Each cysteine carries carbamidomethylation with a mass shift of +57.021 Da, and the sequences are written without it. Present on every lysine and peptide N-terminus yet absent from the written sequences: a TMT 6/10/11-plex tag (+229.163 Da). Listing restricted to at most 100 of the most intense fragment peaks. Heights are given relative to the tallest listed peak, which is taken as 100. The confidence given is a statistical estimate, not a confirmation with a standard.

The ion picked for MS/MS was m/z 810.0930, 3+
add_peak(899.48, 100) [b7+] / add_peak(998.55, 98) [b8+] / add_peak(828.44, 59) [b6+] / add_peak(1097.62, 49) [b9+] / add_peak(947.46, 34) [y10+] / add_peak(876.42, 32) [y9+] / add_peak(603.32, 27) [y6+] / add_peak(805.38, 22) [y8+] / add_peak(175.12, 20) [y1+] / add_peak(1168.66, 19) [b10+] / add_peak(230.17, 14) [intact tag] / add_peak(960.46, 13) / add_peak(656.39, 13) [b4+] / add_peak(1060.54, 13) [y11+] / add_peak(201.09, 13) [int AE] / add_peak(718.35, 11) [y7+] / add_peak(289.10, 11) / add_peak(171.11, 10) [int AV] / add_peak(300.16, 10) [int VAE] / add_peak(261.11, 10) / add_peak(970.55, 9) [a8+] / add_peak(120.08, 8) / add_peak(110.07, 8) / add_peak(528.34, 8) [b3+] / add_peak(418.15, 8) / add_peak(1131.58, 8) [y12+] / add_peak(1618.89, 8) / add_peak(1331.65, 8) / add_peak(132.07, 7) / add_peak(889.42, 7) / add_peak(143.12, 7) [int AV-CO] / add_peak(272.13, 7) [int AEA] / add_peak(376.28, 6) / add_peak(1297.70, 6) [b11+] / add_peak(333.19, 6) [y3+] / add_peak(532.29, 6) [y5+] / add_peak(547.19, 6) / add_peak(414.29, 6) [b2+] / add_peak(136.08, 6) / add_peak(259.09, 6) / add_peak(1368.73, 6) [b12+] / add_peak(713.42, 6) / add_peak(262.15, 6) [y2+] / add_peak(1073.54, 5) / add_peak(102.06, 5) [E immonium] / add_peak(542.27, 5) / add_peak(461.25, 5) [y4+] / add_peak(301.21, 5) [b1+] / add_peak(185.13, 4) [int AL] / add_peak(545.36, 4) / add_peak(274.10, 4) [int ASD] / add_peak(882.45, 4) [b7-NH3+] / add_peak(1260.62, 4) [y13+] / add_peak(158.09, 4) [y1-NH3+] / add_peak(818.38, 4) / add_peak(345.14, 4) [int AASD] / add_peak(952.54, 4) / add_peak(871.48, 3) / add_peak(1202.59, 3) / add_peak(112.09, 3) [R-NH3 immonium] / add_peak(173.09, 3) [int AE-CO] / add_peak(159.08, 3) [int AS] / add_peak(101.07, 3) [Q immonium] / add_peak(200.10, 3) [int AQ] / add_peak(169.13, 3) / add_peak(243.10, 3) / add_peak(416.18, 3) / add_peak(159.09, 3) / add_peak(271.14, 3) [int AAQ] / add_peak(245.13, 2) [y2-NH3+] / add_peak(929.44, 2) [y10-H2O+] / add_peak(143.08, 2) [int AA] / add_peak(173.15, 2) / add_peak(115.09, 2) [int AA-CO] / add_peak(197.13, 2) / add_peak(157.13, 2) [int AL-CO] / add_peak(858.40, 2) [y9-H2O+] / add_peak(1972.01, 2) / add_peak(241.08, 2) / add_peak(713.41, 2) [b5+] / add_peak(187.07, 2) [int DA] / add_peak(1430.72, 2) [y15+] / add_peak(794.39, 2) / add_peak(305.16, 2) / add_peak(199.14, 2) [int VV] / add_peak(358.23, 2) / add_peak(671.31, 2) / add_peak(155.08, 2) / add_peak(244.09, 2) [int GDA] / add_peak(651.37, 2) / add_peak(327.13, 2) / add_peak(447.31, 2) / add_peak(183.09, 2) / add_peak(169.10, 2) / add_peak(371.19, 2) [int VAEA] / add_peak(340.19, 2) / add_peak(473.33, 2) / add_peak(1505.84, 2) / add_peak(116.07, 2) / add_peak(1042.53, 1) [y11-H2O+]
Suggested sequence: ALNQGDAVVAEALAASDAAQASR
Certainty: 99%
Mods: only the fixed ones
Mass error: +0.6 ppm
Bonds covered: 22 of 22
From protein: 5-methyltetrahydropteroyltriglutamate--homocysteine methyltransferase (metE, Q0K0V6)
Location: 360-382
Neutral mass: 2427.257 Da

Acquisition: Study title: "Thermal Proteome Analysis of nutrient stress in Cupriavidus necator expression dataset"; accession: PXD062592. The sample material stems from Cupriavidus necator H16. Sample conditions: strain: H16; material: cells. Proteins were proteolysed with trypsin. Instrument used: Q Exactive. Multiply charged fragments may be listed at their singly charged m/z, since the data were charge-deconvoluted.